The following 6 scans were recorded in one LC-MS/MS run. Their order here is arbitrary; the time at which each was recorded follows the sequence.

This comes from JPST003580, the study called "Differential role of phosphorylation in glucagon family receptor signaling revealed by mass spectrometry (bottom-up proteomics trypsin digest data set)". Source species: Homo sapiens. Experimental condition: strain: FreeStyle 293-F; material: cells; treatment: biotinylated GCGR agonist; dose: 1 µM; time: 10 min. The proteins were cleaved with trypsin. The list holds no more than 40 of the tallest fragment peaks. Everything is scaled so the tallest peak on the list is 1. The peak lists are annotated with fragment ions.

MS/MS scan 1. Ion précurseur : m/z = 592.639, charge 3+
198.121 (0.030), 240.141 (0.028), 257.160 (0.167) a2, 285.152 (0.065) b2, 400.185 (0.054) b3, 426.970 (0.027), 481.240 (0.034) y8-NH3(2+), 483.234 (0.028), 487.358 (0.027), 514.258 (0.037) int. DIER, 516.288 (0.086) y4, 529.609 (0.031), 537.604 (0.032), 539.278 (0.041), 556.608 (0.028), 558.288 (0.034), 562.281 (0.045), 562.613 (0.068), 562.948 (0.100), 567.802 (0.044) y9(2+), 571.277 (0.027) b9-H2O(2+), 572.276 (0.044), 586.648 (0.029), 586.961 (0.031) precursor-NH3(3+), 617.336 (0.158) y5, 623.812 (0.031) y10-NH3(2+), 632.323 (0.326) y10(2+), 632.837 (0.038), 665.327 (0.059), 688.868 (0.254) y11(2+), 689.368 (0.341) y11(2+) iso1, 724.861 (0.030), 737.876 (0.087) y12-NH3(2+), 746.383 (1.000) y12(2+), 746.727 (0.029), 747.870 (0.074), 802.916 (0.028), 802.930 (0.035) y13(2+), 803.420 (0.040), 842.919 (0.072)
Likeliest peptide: [+57.0215]-NLDIERPTYTNLNR
Confidence: 85%
Could also be: n/a
Recorded at 40.2 min

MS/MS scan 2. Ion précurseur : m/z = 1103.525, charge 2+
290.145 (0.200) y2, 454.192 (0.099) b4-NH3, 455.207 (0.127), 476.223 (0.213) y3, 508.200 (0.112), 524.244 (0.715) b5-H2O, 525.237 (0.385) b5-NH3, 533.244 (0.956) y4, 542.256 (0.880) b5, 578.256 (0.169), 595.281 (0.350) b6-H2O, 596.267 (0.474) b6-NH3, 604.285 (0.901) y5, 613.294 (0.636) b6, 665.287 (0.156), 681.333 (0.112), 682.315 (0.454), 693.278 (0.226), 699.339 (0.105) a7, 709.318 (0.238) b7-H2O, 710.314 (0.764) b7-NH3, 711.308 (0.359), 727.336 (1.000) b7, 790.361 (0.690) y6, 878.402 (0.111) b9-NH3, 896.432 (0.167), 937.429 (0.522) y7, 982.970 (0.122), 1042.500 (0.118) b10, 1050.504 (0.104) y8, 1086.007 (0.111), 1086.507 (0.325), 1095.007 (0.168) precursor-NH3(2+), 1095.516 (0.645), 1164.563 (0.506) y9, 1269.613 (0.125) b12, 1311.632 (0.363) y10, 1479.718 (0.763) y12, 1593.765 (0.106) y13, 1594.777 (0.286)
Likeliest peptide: ELNNAANPAFNLFWAGWDR
Confidence: 99%
Could also be: n/a
Recorded at 72.0 min

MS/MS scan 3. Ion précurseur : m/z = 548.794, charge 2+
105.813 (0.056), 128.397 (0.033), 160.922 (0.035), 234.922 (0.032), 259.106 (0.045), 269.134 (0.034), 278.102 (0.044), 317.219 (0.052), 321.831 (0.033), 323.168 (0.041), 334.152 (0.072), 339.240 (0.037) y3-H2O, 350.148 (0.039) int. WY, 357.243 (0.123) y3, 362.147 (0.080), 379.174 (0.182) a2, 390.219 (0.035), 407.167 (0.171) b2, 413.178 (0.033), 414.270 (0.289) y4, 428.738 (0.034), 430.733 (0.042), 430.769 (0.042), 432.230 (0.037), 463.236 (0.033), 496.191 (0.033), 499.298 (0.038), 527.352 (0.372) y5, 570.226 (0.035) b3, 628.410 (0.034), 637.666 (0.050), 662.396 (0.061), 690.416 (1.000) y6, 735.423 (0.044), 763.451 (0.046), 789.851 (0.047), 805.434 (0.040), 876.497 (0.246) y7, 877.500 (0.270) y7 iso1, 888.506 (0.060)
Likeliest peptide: [+57.0215]-YWYLGPLK
Confidence: 85%
Could also be: n/a
Recorded at 58.4 min

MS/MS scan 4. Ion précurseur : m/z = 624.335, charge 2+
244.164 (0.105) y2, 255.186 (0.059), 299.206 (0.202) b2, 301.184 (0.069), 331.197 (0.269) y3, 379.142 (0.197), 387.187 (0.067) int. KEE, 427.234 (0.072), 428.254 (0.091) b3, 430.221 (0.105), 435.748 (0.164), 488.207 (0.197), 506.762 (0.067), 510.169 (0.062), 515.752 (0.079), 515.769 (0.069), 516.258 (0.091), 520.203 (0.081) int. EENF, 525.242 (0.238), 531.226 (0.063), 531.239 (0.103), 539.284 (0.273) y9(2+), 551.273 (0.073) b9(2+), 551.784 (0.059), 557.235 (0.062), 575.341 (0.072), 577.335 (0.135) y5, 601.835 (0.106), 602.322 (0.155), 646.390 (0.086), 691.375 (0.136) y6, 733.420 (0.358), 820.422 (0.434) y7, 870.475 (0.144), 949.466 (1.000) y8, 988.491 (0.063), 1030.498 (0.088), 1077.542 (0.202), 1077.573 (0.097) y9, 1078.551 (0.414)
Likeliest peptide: [+57.0215]-IKEENFVSPK
Confidence: 90%
Could also be: n/a
Recorded at 27.0 min

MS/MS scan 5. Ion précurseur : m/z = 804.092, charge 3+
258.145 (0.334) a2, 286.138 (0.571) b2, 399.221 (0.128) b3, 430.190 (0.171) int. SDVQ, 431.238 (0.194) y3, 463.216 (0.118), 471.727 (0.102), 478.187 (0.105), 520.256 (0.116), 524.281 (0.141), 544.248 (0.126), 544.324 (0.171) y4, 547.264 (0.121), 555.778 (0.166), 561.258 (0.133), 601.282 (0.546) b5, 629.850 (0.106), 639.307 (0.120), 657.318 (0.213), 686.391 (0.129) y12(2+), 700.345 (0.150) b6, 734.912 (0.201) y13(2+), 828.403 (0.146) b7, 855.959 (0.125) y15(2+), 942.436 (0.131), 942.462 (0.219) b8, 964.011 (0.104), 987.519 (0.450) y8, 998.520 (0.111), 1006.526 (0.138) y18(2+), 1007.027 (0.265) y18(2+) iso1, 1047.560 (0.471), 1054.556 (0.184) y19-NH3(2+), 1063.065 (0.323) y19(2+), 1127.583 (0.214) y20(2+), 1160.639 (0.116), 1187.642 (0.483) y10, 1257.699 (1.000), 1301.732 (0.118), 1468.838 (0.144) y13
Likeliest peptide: [+57.0215]-VELSDVQNPAISITENVLHFK
Confidence: 85%
Could also be: n/a
Recorded at 70.0 min

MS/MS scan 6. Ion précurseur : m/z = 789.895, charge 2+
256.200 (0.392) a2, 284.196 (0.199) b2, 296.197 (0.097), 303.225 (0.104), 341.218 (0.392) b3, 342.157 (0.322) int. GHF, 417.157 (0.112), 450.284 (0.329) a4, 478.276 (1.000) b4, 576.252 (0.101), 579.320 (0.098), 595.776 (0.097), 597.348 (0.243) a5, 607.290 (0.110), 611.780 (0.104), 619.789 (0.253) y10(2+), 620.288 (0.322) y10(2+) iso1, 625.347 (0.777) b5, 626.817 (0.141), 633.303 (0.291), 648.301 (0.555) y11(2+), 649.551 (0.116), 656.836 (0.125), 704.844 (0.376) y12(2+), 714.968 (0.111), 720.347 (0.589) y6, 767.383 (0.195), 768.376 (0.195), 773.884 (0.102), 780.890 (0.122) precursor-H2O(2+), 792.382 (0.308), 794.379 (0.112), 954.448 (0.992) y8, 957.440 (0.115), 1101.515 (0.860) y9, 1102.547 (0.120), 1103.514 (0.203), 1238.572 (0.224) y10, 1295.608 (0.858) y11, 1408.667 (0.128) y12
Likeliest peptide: [+57.0215]-IIGHFYASQMAQR
Confidence: 90%
Could also be: n/a
Recorded at 40.6 min